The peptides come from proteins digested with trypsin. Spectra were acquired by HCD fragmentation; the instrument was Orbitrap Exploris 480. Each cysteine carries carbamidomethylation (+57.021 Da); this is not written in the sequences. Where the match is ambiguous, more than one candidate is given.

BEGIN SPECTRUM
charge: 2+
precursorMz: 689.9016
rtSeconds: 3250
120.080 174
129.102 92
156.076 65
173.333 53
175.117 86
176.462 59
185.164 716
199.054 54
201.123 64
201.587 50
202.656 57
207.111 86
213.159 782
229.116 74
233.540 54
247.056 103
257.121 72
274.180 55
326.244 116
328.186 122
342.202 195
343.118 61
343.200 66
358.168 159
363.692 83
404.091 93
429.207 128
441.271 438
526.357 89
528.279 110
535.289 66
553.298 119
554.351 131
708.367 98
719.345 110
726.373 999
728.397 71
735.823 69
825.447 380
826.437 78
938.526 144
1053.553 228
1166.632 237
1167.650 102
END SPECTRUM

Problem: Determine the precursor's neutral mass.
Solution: Take the m/z, subtract 1.00728, multiply what remains by 2, and you get 1377.789 Da.

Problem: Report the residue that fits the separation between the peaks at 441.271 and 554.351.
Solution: Observed 113.080, residue mass 113.084, matched to leucine or isoleucine (L/I).

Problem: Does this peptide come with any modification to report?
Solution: No, none to report.

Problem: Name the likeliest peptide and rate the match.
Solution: LVLDIVPTVATTH
Confidence: confident

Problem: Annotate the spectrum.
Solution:
y(7): 726.37
b(2): 213.16
a(2): 185.16
b(4): 441.27
y(8): 825.45
y(11): 1166.63
y(10): 1053.55
internal LDI: 342.20
y(3): 358.17
y(9): 938.53
b(5): 554.35
y(4): 429.21
internal VLD: 328.19
b(3): 326.24
y(5): 528.28
y(7)-H2O: 708.37
a(5): 526.36
y(7)++: 363.69
internal LD: 229.12
y(2): 257.12
y(1): 156.08
internal TV: 201.12

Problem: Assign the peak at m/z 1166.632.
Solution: The ion observed at m/z 1166.632 is y(11). It represents the last 11 residues (LDIVPTVATTH), charge 1+.